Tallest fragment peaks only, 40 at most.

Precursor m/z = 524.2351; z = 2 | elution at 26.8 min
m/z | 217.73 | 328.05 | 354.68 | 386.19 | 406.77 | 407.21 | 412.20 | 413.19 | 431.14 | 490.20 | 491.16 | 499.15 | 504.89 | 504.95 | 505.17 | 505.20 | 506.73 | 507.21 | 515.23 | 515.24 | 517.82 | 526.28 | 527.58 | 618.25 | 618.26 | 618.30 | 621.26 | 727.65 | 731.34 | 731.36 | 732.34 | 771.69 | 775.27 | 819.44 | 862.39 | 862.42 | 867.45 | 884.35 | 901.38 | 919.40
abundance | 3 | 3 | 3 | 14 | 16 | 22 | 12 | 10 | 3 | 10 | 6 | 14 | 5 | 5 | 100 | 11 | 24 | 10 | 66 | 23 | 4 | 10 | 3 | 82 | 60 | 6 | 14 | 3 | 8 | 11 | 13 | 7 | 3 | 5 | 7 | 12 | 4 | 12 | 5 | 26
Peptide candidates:
1) QGMIIY(ph)DK | 99%
Chemical formula: C43H71N10O16PS
Bond coverage: 5 of 7
Protein: Zinc finger protein 420 (ZNF420, Q8TAQ5)
Protein positions: 109-116
Taxon: Homo sapiens
Assigned peaks:
| m/z | ion |
|---|---|
| 505.17 | y3+ |
| 618.25 | y4+ |
| 731.34 | y5+ |
| 862.39 | y6+ |
| 919.40 | y7+ |
| 901.38 | y7-H2O+ |
| 412.20 | b4-H2O+ |
| 526.28 | b5-NH3+ |
| 515.23 | prec-H2O++ |

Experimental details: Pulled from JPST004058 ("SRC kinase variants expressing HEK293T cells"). The specimen is from Homo sapiens. The sample: strain: HEK293T; material: cell lysate; extract: TiO2 phosphopeptide enrichment. Cleavage enzyme: trypsin.